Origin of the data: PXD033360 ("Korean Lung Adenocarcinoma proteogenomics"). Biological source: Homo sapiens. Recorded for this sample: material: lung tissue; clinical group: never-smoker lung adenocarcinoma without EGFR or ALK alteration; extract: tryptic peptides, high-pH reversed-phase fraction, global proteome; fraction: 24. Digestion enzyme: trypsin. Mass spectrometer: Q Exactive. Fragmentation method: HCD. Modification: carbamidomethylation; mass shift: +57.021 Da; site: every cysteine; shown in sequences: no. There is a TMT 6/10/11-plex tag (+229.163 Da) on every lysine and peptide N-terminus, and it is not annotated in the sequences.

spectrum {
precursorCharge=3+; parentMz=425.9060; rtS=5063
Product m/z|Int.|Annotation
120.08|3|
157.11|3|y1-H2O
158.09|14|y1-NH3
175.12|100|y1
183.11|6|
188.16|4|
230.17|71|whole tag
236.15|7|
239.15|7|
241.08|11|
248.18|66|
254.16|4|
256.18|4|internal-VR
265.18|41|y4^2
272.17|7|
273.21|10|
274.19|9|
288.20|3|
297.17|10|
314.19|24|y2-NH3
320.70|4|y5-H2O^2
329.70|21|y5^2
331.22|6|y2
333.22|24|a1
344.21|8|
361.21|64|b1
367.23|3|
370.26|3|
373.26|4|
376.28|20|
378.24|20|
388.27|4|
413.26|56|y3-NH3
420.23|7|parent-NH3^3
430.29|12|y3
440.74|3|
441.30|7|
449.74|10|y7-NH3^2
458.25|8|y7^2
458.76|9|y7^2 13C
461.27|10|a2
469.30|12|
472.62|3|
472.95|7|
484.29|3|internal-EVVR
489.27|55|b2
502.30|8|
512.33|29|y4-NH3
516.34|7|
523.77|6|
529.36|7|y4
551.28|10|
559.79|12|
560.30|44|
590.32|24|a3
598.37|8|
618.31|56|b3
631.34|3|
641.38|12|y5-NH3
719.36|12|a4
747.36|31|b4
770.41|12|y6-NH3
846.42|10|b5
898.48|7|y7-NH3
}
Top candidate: MQEEVVRR
Match confidence: near certain
Modifications: only the fixed ones; Elemental formula: C50[13C]4H95N16[15N]O16S; Calculated monoisotopic mass: 1274.6968 Da; Error: -0.5 ppm; Intensity explained: 69%; Neutral mass: 1274.696 Da; Residues the ladder does not order: none